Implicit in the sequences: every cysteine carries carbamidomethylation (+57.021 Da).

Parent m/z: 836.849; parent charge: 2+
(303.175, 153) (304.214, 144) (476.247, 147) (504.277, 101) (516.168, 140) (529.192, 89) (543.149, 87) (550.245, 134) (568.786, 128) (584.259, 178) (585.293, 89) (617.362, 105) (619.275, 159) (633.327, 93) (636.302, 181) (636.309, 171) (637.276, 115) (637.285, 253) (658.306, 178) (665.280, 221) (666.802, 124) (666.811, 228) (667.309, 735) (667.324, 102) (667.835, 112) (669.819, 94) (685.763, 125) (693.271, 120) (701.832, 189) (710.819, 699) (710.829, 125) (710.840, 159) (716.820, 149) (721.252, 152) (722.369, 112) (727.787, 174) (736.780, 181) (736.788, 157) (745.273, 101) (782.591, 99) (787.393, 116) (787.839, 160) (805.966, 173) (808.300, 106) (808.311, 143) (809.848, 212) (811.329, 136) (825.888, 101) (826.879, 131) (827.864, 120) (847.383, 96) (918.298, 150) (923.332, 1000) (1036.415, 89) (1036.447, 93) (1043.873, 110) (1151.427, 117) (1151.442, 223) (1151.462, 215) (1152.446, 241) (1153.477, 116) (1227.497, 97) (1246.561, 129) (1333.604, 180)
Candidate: LSSSFDLDY(+79.97)DFQR [secure]
Share of listed intensity explained: 25% | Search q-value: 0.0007 | Neutral mass: 1671.683 Da | Termini: one end was not made by the enzyme
Fragment annotation: 923.332 (y6); 637.285 (b6); 1152.446 (y8 isotope); 1151.442 (y8); 727.787 (y11-H2O++); 619.275 (b6-H2O); 736.788 (y11++); 303.175 (y2); 693.271 (y10++); 808.300 (y5); 847.383 (b8-H2O); 1036.415 (y7)

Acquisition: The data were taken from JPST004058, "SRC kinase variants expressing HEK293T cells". Source species: Homo sapiens. Sample details: strain: HEK293T; material: cell lysate; extract: TiO2 phosphopeptide enrichment. Proteins were cut into peptides with trypsin.